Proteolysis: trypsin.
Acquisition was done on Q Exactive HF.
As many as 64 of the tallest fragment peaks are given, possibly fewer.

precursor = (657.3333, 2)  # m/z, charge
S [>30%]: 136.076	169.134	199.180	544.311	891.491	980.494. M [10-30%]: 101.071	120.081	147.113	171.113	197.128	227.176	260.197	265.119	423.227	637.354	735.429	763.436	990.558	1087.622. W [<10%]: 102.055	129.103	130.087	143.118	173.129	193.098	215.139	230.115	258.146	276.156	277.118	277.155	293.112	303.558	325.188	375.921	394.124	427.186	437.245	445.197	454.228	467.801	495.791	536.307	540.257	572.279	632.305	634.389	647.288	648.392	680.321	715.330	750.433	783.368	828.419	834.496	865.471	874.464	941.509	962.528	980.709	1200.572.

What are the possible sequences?
LGYN[Deamidated]DITIFEK [confident, 99%]

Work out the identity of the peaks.
Y immonium	136.076
y8	980.494
y1	147.113
y3	423.227
b2	171.113
F immonium	120.081
y5	637.354
y10	1200.572
y1-H2O	129.103
y1-NH3	130.087
y6	750.433
a2	143.118
y7	865.471
y9(2+)	572.279
y4	536.307
y2	276.156
int(YN[Deamidated]D)	394.124
E immonium	102.055
y2-H2O	258.146